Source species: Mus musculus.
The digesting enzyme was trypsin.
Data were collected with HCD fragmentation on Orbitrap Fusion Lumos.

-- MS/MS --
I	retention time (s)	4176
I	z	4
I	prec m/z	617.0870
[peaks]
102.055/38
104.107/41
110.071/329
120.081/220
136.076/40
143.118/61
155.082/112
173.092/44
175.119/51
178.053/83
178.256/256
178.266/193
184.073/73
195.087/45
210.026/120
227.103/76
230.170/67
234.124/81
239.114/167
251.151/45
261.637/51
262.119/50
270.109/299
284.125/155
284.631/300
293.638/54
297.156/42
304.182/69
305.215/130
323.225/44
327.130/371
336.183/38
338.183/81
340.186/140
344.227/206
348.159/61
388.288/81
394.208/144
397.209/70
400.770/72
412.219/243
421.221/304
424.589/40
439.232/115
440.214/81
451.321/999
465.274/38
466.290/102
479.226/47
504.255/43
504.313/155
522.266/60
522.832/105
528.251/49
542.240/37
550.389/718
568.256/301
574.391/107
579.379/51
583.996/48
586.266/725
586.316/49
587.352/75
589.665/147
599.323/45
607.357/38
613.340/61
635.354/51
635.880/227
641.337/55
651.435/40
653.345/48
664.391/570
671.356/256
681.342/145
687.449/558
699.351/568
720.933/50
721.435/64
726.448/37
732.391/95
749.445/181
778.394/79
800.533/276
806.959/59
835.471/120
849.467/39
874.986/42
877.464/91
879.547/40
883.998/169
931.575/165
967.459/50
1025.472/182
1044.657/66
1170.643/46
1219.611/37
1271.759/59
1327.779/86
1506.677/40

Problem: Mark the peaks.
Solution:
m/z 451.321: y1
m/z 586.266: b5
m/z 550.389: y2
m/z 664.391: y9 2+
m/z 699.351: b6
m/z 687.449: y3
m/z 327.130: int PGDG
m/z 110.071: immonium H
m/z 421.221: b4-H2O
m/z 568.256: b5-H2O
m/z 284.631: b5-H2O 2+
m/z 270.109: int PGD
m/z 800.533: y4
m/z 671.356: a6
m/z 635.880: y8 2+
m/z 344.227: y3 2+
m/z 1025.472: b10
m/z 749.445: y11 2+
m/z 883.998: y14 2+
m/z 239.114: b2
m/z 931.575: y5
m/z 284.125: int GPE
m/z 589.665: y14 3+
m/z 681.342: b6-H2O
m/z 340.186: int PEL
m/z 305.215: whole tag
m/z 835.471: y13 2+
m/z 439.232: b4
m/z 155.082: int PG
m/z 522.832: y6 2+
m/z 466.290: y5 2+
m/z 1327.779: y9
m/z 338.183: b3
m/z 440.214: int PGDGI
m/z 778.394: b7-H2O
m/z 227.103: int PE
m/z 587.352: y7 2+
m/z 400.770: y4 2+
m/z 397.209: int IGPE
m/z 1044.657: y6
m/z 721.435: y10 2+ isotope
m/z 348.159: int VTM[Oxidation]
m/z 522.266: b5-CH4SO
m/z 806.959: y12 2+
m/z 293.638: b5 2+
m/z 635.354: b6-CH4SO
m/z 720.933: y10 2+
m/z 251.151: int LH
m/z 874.986: y14-H2O 2+
m/z 102.055: immonium E

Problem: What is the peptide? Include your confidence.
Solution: {"HTVTM[Oxidation]IPGDGIGPELMLHVK[TMTpro]": "99%"}